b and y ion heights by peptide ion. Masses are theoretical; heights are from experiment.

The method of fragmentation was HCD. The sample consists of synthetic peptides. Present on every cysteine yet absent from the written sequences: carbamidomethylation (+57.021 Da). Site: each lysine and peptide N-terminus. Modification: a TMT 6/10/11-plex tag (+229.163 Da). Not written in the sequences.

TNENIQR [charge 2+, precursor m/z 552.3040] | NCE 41
175.119 65 (y1+)
303.178 8 (y2+)
331.218 10 (b1+)
445.261 21 (b2+)
530.305 31 (y4+)
574.303 51 (b3+)
659.347 9 (y5+)
688.346 100 (b4+)
801.430 23 (b5+)

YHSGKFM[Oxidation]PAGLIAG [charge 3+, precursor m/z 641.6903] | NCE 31
147.076 22 (y2+)
260.160 8 (y3+)
393.234 4 (b1+)
516.306 6 (b5++)
530.292 8 (b2+)
589.840 14 (b6++)
598.356 4 (y7+)
663.357 69 (b7++)
747.402 10 (b9++)
775.913 61 (b10++)
832.455 100 (b11++)
888.997 14 (b12++)

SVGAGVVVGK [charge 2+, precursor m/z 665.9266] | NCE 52
317.202 100 (b1+)
376.276 12 (y1+)
416.271 26 (b2+)
433.297 27 (y2+)
473.292 45 (b3+)
532.366 14 (y3+)
544.329 38 (b4+)
601.351 80 (b5+)
631.434 5 (y4+)
700.419 21 (b6+)
787.524 2 (y6+)
799.488 2 (b7+)

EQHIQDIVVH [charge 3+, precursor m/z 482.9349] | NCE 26
156.077 100 (y1+)
255.145 15 (y2+)
312.669 42 (b3++)
354.214 3 (y3+)
359.213 8 (b1+)
369.211 16 (b4++)
412.237 8 (y7++)
433.240 16 (b5++)
467.298 7 (y4+)
480.767 1 (y8++)
487.271 14 (b2+)
490.754 68 (b6++)
544.796 3 (y9++)
547.296 70 (b7++)
582.325 11 (y5+)
596.830 54 (b8++)
624.330 37 (b3+)
646.364 15 (b9++)
710.383 18 (y6+)
737.414 6 (b4+)
823.467 4 (y7+)

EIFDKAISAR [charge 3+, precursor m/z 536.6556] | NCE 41
175.119 4 (y1+)
359.213 40 (b1+)
437.787 100 (y6++)
472.297 33 (b2+)
495.301 5 (y7++)
517.309 13 (y5+)
568.835 16 (y8++)
619.365 16 (b3+)
625.377 22 (y9++)
717.424 19 (b9++)
734.392 96 (b4+)
874.567 7 (y6+)
989.594 4 (y7+)
1136.662 5 (y8+)

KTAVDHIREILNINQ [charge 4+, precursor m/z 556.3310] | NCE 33
147.076 12 (y1+)
261.119 7 (y2+)
370.894 1 (b6+++)
380.260 2 (b3++)
429.794 1 (b4++)
487.308 13 (b5++)
503.637 5 (b9+++)
541.331 10 (b10+++)
555.837 2 (b6++)
579.026 21 (b11+++)
612.379 1 (b7++)
617.040 100 (b12+++)
654.735 11 (b13+++)
692.749 14 (b14+++)
811.493 1 (b10++)
868.035 2 (b11++)
925.057 16 (b12++)